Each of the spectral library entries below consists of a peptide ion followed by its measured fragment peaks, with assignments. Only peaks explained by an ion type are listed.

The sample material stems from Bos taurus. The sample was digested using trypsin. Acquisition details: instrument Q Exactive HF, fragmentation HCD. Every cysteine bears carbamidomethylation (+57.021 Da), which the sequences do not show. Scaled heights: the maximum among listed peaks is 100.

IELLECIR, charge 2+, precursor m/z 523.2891
803.44;100 (y6)
243.13;69 (b2)
690.36;57 (y5)
215.14;56 (a2)
577.27;44 (y4)
175.12;40 (y1)
932.48;35 (y7)
448.23;12 (y3)
914.47;9 (y7-H2O)
Probability: 0.99

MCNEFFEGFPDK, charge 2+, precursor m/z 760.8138
359.19;100 (y3)
986.46;32 (y8)
292.08;31 (b2)
839.39;29 (y7)
563.28;26 (y5)
1229.55;23 (y10)
147.11;18 (y1)
692.32;18 (y6)
275.08;14 (internal CN)
120.08;13 (immonium F)
262.14;13 (y2)
506.26;13 (y4)
213.09;12 (internal PD)
129.10;11 (y1-H2O)
244.09;10 (internal NE)
1115.49;10 (y9)
406.12;9 (b3)
264.08;9 (a2)
133.04;8 (immonium C(cam))
Probability: 0.99